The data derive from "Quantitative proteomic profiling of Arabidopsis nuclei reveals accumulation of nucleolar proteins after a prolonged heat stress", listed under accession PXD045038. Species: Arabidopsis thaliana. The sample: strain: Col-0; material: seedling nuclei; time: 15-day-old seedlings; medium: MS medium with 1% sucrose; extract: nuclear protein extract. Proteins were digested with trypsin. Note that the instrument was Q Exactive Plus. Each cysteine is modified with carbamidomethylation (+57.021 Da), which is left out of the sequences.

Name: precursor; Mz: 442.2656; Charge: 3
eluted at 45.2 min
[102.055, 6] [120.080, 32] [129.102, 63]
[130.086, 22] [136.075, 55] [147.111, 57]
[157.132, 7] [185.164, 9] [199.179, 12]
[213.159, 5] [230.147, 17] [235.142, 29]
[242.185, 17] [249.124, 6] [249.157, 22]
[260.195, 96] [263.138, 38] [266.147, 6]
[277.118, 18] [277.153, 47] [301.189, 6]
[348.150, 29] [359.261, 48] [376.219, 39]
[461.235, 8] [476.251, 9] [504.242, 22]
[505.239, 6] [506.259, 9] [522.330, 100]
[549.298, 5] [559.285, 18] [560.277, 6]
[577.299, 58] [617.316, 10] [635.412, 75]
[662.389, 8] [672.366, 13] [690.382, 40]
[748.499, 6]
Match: TKFEAIIYVLK (99%)
Modifications: none
Chemical formula: C65H105N13O16
Theoretical neutral mass: 1323.7802 Da
Mass error: -4.0 ppm
Bond coverage: 8 of 10
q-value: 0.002
Precursor neutral mass: 1323.775 Da
Order not fixed by the main ion series: T1-K2, F3-E4
Explained peaks: imm(E) at 102.06, imm(F) at 120.08, y1-H2O at 129.10, y1-NH3 at 130.09, imm(Y) at 136.08, y1 at 147.11, int(VL-CO) at 185.16, int(VL) at 213.16, b2 at 230.15, int(YV-CO) at 235.14, y2-H2O at 242.19, int(FE-CO) at 249.12, y2 at 260.20, int(YV) at 263.14, int(FE) at 277.12, int(IY) at 277.15, y3 at 359.26, int(IYV) at 376.22, int(FEAI) at 461.24, int(KFEA) at 476.25, b4 at 506.26, y4 at 522.33, a5 at 549.30, b5-H2O at 559.29, b5-NH3 at 560.28, b5 at 577.30, y5 at 635.41, a6 at 662.39, b6-H2O at 672.37, b6 at 690.38, y6 at 748.50